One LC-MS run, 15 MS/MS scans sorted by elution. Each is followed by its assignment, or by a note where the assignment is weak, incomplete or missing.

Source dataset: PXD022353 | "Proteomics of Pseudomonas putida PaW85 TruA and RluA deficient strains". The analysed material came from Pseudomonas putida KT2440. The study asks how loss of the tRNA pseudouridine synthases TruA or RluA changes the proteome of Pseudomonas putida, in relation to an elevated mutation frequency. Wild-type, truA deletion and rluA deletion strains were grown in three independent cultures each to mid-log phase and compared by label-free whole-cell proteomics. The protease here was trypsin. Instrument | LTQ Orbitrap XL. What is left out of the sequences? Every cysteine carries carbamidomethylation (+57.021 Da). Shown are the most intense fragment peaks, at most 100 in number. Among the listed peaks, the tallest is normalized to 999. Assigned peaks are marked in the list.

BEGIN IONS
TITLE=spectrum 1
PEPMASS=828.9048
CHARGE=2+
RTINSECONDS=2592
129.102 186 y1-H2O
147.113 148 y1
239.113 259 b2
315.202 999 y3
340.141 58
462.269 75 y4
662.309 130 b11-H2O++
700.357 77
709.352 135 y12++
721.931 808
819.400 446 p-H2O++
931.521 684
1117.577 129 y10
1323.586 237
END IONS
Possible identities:
#1 HTYHGGHFEKFPAK isolated at M+1 | 90%
Bond coverage: 5 of 13
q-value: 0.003
Source protein: DUF1883 domain-containing protein (PP_3825, Q88GA0)
Residues: 43-56
Protein's organism: Pseudomonas putida

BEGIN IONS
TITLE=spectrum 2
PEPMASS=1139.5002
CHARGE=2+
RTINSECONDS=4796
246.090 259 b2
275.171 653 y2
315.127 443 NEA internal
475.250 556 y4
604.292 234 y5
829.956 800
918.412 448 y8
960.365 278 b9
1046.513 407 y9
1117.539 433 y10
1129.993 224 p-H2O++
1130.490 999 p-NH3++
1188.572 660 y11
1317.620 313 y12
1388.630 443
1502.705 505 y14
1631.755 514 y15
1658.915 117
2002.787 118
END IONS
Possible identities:
#1 MNEAAEENAEAAKDQAEAEQK isolated at M+1 | 99%
Bond coverage: 11 of 20
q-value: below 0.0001
Source protein: Lipoprotein (PP_5661, A0A140FWL3)
Residues: 49-69
Protein's organism: Pseudomonas putida

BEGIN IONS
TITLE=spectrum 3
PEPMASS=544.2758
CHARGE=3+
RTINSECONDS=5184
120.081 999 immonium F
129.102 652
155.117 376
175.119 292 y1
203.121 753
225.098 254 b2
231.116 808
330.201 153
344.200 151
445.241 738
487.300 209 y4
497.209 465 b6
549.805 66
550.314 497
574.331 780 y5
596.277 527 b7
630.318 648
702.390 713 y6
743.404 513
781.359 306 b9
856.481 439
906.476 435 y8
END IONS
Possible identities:
#1 SHGSAGVQGFQSAIQR isolated at M+1 | 99%
Bond coverage: 9 of 15
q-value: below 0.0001
Source protein: Phosphate acyltransferase (plsX, Q88LL8)
Residues: 299-314
Protein's organism: Pseudomonas putida

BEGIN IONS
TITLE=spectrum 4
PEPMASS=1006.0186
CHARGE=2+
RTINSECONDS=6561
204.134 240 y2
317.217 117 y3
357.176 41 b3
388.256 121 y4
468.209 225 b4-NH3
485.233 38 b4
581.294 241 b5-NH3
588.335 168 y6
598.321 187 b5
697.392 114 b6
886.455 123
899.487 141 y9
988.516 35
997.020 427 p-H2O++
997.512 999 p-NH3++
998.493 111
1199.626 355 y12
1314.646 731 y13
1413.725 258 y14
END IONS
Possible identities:
#1 QVEQLVN(deam)GDKPVDAEALGK | 90%
Bond coverage: 10 of 18
Source protein: Imelysin-like domain-containing protein (PP_0909, Q88PE1)
Residues: 112-130
Protein's organism: Pseudomonas putida

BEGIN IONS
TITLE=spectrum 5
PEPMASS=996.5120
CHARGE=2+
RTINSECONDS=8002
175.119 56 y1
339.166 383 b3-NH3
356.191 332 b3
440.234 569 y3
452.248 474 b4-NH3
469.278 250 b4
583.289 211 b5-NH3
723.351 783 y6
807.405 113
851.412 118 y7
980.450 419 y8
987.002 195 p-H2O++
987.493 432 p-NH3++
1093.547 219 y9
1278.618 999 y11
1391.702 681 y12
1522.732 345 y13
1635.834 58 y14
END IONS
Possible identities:
#1 QVQLMLGQIEQPADHQR isolated at M+1 | 99%
Bond coverage: 10 of 16
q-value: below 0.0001
Source protein: Methyl-accepting chemotaxis protein McpQ (mcpQ, Q88D09)
Residues: 92-108
Protein's organism: Pseudomonas putida

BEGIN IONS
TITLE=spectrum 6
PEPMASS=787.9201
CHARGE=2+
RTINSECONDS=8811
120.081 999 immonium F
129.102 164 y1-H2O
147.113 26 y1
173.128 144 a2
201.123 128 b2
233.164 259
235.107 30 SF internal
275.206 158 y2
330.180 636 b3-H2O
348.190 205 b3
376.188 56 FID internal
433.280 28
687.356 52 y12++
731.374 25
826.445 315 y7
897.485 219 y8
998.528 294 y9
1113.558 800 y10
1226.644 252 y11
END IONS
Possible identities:
#1 LSFIDTAGYTMVKK isolated at M+1 | 99%
Bond coverage: 8 of 13
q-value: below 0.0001
Source protein: Carboxynorspermidine/carboxyspermidine decarboxylase (nspC, Q88IS0)
Residues: 316-329
Protein's organism: Pseudomonas putida

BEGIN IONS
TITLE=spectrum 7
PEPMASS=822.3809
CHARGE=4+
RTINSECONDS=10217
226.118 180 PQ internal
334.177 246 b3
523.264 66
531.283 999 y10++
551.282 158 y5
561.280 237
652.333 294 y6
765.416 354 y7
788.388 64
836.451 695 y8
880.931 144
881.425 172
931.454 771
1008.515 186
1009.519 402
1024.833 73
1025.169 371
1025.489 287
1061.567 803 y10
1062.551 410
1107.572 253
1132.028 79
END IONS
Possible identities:
#1 LGYYYSTAKADDVYDDVN(deam)GNPQALTGEAFK | 45%
#2 LGYYYSTAKADDVYDDVNGN(deam)PQALTGEAFK | 10%

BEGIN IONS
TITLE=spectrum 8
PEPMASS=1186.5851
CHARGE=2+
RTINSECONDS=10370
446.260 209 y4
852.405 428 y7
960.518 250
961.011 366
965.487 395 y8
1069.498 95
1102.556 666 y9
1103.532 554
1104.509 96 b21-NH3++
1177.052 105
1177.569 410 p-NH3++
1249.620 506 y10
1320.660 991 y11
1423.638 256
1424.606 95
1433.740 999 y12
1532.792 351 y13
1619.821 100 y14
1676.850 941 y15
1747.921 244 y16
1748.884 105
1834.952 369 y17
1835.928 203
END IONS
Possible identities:
#1 YANTSSAGSVIAFHLYQDDLAK isolated at M+1 | 98%
Bond coverage: 12 of 21
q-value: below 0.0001
Source protein: Beta-ketodecanoyl-(Acyl-carrier-protein) synthase (PP_4545, Q88EC1)
Residues: 346-367
Protein's organism: Pseudomonas putida

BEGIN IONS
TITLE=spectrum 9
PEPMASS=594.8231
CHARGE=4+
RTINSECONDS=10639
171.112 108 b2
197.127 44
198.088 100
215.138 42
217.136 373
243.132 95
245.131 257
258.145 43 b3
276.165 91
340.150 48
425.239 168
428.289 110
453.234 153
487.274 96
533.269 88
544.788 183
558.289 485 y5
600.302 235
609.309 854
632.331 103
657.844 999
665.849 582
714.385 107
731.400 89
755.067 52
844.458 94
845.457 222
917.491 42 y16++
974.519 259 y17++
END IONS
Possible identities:
#1 LGSAVNFEDRIGFGLKLPGEQK isolated at M+1 | 60%

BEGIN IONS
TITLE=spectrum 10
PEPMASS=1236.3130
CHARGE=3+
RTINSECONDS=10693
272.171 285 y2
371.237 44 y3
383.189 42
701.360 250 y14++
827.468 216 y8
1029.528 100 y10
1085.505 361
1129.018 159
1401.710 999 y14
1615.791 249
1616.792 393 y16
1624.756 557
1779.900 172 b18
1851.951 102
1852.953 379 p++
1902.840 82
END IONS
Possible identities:
#1 VSPAAVTHGSLTVTITEDPIVSQPGAFSN(deam)GQTAVVPR isolated at M+2 | 60%

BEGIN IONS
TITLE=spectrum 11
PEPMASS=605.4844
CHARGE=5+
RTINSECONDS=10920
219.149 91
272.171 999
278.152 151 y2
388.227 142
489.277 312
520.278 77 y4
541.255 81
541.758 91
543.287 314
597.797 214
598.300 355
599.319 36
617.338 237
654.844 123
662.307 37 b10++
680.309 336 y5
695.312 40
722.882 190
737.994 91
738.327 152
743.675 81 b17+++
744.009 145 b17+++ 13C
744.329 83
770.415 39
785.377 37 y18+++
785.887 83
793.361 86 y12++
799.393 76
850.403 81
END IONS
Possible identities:
#1 WCLAHHKENFLYTHFDEICEIMK isolated at M+2 | 50%
#2 WCLAHHKENFLYTHFEDICEIMK isolated at M+2 | 40%
Different peptides fit this precursor.

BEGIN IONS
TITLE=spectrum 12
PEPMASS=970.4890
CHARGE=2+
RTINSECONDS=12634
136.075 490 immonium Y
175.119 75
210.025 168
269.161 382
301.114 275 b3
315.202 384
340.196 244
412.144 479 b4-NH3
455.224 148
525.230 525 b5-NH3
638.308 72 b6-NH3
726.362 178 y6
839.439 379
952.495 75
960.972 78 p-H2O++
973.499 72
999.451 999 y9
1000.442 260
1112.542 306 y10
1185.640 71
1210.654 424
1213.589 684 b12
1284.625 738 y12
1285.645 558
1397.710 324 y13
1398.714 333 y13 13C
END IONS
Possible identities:
#1 QGDQLLATIGTDYSDLTK isolated at M+1 | 90%
Bond coverage: 6 of 17
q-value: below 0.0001
Source protein: N-methylproline demethylase (stcD, Q88DS0)
Residues: 579-596
Protein's organism: Pseudomonas putida

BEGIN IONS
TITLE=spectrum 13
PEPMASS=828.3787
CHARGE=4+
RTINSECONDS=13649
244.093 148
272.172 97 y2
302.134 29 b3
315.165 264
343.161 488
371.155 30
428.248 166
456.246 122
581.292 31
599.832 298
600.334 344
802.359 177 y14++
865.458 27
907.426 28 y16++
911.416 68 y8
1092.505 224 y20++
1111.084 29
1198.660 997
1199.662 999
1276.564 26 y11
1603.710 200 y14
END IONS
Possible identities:
#1 SVDFSVMTEQPGDTPIPVMSFMGNAEMHPR isolated at M+3 | 60%

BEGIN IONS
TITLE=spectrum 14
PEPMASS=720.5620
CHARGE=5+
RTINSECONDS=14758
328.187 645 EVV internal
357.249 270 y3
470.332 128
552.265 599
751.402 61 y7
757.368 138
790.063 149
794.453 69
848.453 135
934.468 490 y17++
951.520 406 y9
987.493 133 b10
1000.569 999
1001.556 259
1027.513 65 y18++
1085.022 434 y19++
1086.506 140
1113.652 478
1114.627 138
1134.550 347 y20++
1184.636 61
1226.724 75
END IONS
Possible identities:
#1 VLASAVEMGELEVVDWANSREDMISIDAHAPLK isolated at M+3 | 90%
Bond coverage: 8 of 32
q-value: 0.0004
Source protein: Metal ion transporter (PP_5322, Q88C61)
Residues: 218-250
Protein's organism: Pseudomonas putida

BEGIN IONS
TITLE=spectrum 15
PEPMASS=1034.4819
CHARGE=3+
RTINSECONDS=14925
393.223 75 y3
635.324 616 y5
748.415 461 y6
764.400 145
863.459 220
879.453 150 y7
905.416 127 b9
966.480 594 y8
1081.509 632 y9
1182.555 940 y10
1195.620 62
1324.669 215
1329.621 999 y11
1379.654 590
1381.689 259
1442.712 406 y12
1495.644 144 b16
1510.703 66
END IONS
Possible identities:
#1 KDGSTSSLEGNGGASFYLFTDSMINQFAR isolated at M+1 | 85%
Bond coverage: 11 of 28
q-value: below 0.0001
Source protein: Outer-membrane porin E (oprE, Q88R99)
Residues: 319-347
Protein's organism: Pseudomonas putida